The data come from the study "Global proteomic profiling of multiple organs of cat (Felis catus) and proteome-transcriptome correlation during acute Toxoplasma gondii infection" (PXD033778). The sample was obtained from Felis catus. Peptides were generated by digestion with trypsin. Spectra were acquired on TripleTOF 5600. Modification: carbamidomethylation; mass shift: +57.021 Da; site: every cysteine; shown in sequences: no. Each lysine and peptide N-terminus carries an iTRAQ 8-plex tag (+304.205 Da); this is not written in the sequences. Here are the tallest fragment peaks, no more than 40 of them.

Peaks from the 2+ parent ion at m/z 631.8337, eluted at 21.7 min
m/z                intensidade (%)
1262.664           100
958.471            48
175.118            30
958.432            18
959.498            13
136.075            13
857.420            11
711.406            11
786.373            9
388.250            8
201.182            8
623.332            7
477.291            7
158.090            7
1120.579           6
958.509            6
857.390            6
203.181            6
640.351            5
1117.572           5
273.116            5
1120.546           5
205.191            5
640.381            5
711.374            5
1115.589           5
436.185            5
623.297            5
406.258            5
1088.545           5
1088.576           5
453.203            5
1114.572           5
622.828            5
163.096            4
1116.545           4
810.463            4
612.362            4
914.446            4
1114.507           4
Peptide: TAYAVYDR (near certain, 99%)
PTMs: only the fixed ones; Formula: C50[13C]7H87N14[15N]O17; Mass error: -6.4 ppm; Bond coverage: 6 of 7; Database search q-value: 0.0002; Organism: Felis catus
Assignments: y1 (175.12) | y3 (453.20) | y6 (786.37) | y7 (857.42) | b1 (406.26) | b2 (477.29) | b3 (640.35) | b4 (711.41) | b5 (810.46) | b7 (1088.55) | y1-NH3 (158.09) | y2-NH3 (273.12) | y3-NH3 (436.19) | a3 (612.36) | precursor-H2O^2 (622.83) | precursor-NH3^2 (623.33) | precursor (1262.66) | imm. Y (136.08)